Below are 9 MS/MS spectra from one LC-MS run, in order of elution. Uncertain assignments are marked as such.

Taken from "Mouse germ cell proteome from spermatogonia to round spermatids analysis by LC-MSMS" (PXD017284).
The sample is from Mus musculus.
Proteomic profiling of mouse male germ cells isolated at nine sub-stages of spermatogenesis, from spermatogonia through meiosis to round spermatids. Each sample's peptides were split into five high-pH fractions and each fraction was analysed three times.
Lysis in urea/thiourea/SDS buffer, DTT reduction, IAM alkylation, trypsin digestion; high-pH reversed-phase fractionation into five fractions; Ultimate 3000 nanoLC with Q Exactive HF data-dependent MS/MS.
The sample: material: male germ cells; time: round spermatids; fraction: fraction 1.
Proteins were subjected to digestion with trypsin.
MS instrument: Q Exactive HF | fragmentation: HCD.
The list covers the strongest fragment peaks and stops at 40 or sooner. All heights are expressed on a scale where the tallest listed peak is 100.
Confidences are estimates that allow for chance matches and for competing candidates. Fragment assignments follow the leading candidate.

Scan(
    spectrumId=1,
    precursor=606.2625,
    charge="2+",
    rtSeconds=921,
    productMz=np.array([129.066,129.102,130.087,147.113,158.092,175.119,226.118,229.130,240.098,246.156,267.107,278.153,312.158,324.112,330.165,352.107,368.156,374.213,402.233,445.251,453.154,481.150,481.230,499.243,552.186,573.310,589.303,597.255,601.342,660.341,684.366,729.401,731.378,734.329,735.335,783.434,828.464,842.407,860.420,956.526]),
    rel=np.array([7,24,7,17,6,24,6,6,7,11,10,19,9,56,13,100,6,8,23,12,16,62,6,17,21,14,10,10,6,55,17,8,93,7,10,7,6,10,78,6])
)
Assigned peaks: 175.119 [y1], 246.156 [y2], 374.213 [y3], 445.251 [y4], 573.310 [y5], 660.341 [y6], 731.378 [y7], 860.420 [y8], 499.243 [y9++], 352.107 [b3], 481.150 [b4], 552.186 [b5], 158.092 [y1-NH3], 229.130 [y2-NH3], 842.407 [y8-H2O], 324.112 [a3], 453.154 [a4], 597.255 [precursor-H2O++], 267.107 [int HE]
Shortlist:
1. C(+39.99)AHEASQAQAR (confidence 75%)
Measured neutral mass: 1210.510 Da

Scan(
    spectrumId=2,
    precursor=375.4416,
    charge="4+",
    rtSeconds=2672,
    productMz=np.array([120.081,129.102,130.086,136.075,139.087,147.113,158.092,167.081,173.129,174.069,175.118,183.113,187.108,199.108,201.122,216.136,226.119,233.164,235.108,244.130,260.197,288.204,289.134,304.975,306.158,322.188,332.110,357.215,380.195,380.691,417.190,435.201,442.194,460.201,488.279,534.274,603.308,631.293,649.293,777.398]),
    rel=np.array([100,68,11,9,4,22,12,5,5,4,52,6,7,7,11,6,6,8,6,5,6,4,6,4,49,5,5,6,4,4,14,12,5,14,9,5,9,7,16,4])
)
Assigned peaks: 175.118 [y1], 306.158 [y2], 435.201 [y3], 534.274 [y4], 649.293 [y5], 777.398 [y6], 216.136 [b2], 460.201 [b4], 158.092 [y1-NH3], 289.134 [y2-NH3], 417.190 [y3-H2O], 631.293 [y5-H2O], 380.195 [y6-H2O++], 380.691 [y6-NH3++], 199.108 [b2-NH3], 442.194 [b4-H2O], 244.130 [int KD], 332.110 [int SED], 357.215 [int IKD], 120.081 [immonium F]
Shortlist:
1. KSEDFIKDVEMR isolated at M+2 (confidence 99%)
PTMs: none
Molecular formula: C64H105N17O22S
Bonds covered: 8 of 11
From protein: Ubiquitin carboxyl-terminal hydrolase 42 (Usp42, B2RQC2)
Measured neutral mass: 1497.737 Da (M+2 peak)
Stretches of unproven order: K1-S2, E3-D4, F5-I6

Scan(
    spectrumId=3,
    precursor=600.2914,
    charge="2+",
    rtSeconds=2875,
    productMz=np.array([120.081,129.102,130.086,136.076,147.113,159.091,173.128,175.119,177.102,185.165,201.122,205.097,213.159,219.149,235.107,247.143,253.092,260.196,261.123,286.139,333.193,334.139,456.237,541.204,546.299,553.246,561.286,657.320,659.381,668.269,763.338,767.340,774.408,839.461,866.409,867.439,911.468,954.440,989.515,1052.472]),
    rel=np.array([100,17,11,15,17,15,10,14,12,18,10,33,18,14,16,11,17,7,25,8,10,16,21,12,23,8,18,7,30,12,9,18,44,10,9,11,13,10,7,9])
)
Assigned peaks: 175.119 [y1], 546.299 [y5], 659.381 [y6], 774.408 [y7], 911.468 [y8], 456.237 [y8++], 541.204 [b4], 261.123 [a2], 253.092 [int HD], 286.139 [int DLG], 120.081 [immonium F]
Shortlist:
1. (+26.02)-DFHDLGVNTR (confidence 85%)
PTMs: an acetaldehyde adduct on the N-terminus
Bonds covered: 5 of 9
From protein: Piwi-like protein 1 (Piwil1, Q9JMB7)
Measured neutral mass: 1198.568 Da
Stretches of unproven order: D1-F2, G6-T9

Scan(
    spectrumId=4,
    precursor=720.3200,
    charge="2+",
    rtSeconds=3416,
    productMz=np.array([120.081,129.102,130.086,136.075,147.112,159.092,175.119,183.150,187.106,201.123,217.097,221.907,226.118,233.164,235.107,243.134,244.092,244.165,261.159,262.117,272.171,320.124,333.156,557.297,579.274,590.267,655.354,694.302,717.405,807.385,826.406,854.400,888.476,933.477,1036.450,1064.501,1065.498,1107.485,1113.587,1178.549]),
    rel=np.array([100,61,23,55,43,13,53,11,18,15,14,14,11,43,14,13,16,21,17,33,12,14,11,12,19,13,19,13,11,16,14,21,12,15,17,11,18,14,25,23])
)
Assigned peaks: 175.119 [y1], 579.274 [y4], 694.302 [y5], 807.385 [y6], 1036.450 [y8], 1107.485 [y9], 262.117 [b2], 333.156 [b3], 120.081 [immonium F]
Shortlist:
1. FNAANDIDMIC(+57.02)R (confidence 99%)
PTMs: carbamidomethylation on C11
Molecular formula: C59H94N18O20S2
Bonds covered: 7 of 11
From protein: Serine/threonine-protein phosphatase 4 catalytic subunit (Ppp4c, P97470)
Measured neutral mass: 1438.625 Da
Cleavage: one end was not made by the enzyme
Stretches of unproven order: F1-N2, N5-D6, M9-C11

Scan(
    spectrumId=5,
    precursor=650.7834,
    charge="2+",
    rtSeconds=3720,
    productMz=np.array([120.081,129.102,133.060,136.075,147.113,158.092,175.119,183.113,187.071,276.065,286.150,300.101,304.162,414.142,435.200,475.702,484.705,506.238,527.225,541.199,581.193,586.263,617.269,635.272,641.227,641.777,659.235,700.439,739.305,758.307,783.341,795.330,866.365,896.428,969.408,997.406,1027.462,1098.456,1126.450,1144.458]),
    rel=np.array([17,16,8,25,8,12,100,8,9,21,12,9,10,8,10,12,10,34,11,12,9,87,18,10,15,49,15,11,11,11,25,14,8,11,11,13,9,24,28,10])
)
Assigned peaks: no ion series assigned
Shortlist: no confident match
Measured neutral mass: 1299.552 Da

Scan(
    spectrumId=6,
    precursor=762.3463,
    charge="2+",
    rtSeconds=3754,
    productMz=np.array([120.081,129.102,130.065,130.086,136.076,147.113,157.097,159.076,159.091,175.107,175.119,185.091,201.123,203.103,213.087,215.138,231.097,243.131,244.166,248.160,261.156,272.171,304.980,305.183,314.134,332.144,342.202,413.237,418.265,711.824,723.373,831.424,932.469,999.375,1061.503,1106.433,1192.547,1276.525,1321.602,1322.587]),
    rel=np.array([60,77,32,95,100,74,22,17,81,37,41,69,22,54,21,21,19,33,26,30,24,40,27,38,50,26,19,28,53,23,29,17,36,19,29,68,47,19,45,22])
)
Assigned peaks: 147.113 [y1], 248.160 [y2], 305.183 [y3], 418.265 [y4], 831.424 [y7], 932.469 [y8], 1061.503 [y9], 1192.547 [y10], 1321.602 [y11], 711.824 [y12++], 203.103 [b2], 332.144 [b3], 1106.433 [b9], 1276.525 [b11], 129.102 [y1-H2O], 130.086 [y1-NH3], 185.091 [b2-H2O], 314.134 [b3-H2O], 175.107 [a2], 159.076 [int GT], 213.087 [int TE-H2O], 215.138 [int TI], 231.097 [int TE], 136.076 [immonium Y]
Shortlist:
1. TTEMETIYDLGTK, carrying a sodium ion in place of a proton (+21.982 Da) at an undetermined site (confidence 90%)
From protein: RuvB-like 2 (Ruvbl2, Q9WTM5)
Measured neutral mass: 1522.678 Da

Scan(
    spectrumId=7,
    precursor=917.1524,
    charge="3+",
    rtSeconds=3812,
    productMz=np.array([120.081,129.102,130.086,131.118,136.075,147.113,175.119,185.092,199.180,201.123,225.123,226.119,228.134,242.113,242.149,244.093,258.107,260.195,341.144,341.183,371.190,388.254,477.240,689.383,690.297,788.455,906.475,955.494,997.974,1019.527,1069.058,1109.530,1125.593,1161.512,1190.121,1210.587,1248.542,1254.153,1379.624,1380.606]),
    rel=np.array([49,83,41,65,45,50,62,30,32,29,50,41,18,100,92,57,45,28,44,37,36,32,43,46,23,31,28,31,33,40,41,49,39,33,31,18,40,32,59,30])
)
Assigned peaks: 147.113 [y1], 260.195 [y2], 388.254 [y3], 689.383 [y6], 788.455 [y7], 955.494 [y16++], 1019.527 [y17++], 1069.058 [y18++], 1125.593 [y19++], 1190.121 [y20++], 1254.153 [y21++], 242.149 [b2], 129.102 [y1-H2O], 130.086 [y1-NH3], 225.123 [b2-NH3], 371.190 [int QEL]
Shortlist:
1. LQQELVQVTHEREEQLVSVDQLK isolated at M+1 (confidence 99%)
PTMs: none
Molecular formula: C118H198N34O41
Bonds covered: 11 of 22
From protein: Coiled-coil domain-containing protein 40 (Ccdc40, Q8BI79)
Measured neutral mass: 2748.435 Da (M+1 peak)
Stretches of unproven order: L1-Q2, V8-L16, S18-D20

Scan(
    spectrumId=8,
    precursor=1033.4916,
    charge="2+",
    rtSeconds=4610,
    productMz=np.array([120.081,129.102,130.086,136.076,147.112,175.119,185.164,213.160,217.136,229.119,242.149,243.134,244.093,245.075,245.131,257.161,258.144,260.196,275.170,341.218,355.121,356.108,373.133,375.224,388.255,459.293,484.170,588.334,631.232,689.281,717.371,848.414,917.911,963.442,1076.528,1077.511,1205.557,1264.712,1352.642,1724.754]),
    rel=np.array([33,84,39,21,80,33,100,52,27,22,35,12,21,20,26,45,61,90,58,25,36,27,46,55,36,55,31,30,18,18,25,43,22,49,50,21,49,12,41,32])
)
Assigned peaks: 147.112 [y1], 275.170 [y2], 388.255 [y3], 459.293 [y4], 588.334 [y5], 717.371 [y6], 848.414 [y7], 963.442 [y8], 1076.528 [y9], 1205.557 [y10], 1352.642 [y11], 1724.754 [y14], 213.160 [b2], 341.218 [b3], 129.102 [y1-H2O], 130.086 [y1-NH3], 257.161 [y2-H2O], 258.144 [y2-NH3], 917.911 [y15-H2O++], 185.164 [a2], 229.119 [int LD], 242.149 [int LQ], 243.134 [int EL], 244.093 [int QN(+0.98)], 245.075 [int N(+0.98)E], 355.121 [int QN(+0.98)E-H2O], 373.133 [int QN(+0.98)E], 120.081 [immonium F]
Shortlist:
1. VLQN(+0.98)EQFELDMEEAIQK isolated at M+1 (confidence 80%)
2. VLQNEQ(+0.98)FELDMEEAIQK isolated at M+1 (confidence 10%)
From protein: Meiosis-specific nuclear structural protein 1 (Mns1, Q61884)
Measured neutral mass: 2064.969 Da (M+1 peak)

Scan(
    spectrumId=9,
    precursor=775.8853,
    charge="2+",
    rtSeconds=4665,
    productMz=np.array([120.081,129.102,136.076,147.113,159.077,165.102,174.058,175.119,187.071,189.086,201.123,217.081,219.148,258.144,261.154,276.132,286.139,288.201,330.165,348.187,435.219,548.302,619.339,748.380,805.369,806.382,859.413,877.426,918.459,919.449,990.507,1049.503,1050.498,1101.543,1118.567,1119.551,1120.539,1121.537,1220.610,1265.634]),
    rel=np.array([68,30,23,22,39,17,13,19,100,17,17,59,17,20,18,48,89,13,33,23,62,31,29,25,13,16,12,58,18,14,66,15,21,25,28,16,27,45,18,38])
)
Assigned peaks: 147.113 [y1], 261.154 [y2], 348.187 [y3], 435.219 [y4], 548.302 [y5], 619.339 [y6], 748.380 [y7], 877.426 [y8], 990.507 [y9], 1118.567 [y10], 1265.634 [y11], 187.071 [b2], 286.139 [b3], 129.102 [y1-H2O], 859.413 [y8-H2O], 1101.543 [y10-NH3], 159.077 [a2], 258.144 [a3], 201.123 [int LS], 276.132 [int FQ], 120.081 [immonium F]
Shortlist:
1. N(+0.98)AVFQLEEALSSNK (confidence 98%)
PTMs: deamidation on N1
Molecular formula: C67H107N17O25
Bonds covered: 12 of 13
From protein: Ubiquitin-like modifier-activating enzyme 6 (Uba6, Q8C7R4)
Measured neutral mass: 1549.756 Da
Stretches of unproven order: N1-A2